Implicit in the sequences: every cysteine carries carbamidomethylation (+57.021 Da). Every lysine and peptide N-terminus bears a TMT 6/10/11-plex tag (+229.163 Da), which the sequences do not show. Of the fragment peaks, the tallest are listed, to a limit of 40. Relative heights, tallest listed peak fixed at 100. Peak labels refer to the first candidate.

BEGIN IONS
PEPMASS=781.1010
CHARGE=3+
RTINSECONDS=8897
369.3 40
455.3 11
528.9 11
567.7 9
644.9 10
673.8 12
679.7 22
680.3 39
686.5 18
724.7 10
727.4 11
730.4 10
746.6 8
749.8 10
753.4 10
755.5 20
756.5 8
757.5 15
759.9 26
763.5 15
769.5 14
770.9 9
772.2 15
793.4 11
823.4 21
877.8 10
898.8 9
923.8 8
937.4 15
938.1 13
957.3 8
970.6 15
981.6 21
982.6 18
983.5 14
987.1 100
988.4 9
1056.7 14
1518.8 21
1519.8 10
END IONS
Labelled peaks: 987.1 [b16++]; 369.3 [y3]; 759.9 [b12++]; 823.4 [y7]; 1518.8 [b12]; 686.5 [b11++]; 970.6 [y8]; 937.4 [b15++]; 757.5 [b5]; 1056.7 [b8]; 793.4 [y14++]; 1519.8 [b12 isotope]; 749.8 [y13++]
Proposed peptide: TSLILSLVGEEFPEEVPPR - 90%
Elemental formula: C104[13C]4H174N23[15N]O33
Monoisotopic mass: 2340.2780 Da
Cleavages seen: 7 of 18
Protein: Mitochondrial Rho GTPase 2 (RHOT2, Q8IXI1)
Protein positions: 18-36
Neutral mass: 2340.281 Da
Order taken from the database: T1-L5, L7-V8, G9-E11, P13-E15, P17-R19

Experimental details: The sample was prepared from Homo sapiens. Proteins were proteolysed with trypsin. Peptides were fragmented with CID and the spectra were recorded on Orbitrap Fusion Lumos. Fragment tolerance: 0.5 m/z.